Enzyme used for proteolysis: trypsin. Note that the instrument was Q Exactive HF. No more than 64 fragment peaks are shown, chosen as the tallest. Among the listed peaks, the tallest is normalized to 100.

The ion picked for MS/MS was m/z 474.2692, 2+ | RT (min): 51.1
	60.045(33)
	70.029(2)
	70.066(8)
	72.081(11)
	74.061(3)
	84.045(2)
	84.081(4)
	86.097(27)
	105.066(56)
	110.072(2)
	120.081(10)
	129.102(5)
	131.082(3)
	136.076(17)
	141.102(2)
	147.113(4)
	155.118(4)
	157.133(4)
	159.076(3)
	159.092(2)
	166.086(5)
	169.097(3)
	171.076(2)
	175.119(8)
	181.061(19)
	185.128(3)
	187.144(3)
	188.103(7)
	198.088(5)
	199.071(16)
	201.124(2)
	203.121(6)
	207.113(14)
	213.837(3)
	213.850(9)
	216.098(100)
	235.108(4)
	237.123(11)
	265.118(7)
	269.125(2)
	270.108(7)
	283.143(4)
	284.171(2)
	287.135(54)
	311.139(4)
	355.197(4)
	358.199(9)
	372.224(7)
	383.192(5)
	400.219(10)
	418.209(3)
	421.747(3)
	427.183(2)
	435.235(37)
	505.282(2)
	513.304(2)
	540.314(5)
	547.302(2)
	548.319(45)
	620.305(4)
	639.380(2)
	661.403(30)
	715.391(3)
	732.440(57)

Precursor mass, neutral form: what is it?
Take the m/z, subtract 1.00728, multiply what remains by 2, and you get 946.524 Da.

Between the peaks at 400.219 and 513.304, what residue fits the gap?
The separation is 113.085, consistent with leucine or isoleucine (L/I) at residue mass 113.084.

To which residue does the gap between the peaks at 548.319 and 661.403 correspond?
The two peaks differ by 113.084; this matches leucine or isoleucine (L/I), residue mass 113.084.

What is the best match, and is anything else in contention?
SQAILPYR
ID confidence: 99%

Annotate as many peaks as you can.
a1 60.045, immonium P 70.066, immonium Q-NH3 84.045, immonium L/I 86.097, immonium Y 136.076, int(AI-CO) 157.133, y1 175.119, int(AI) 185.128, a2 188.103, b2-H2O 198.088, b2-NH3 199.071, b2 216.098, b3-H2O 269.125, b3-NH3 270.108, b3 287.135, a4 372.224, b4-NH3 383.192, b4 400.219, y3-NH3 418.209, y3 435.235, b5 513.304, y4 548.319, y5 661.403, y6 732.440

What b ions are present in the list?
b2, b3, b4 and b5.

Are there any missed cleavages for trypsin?
The peptide contains none.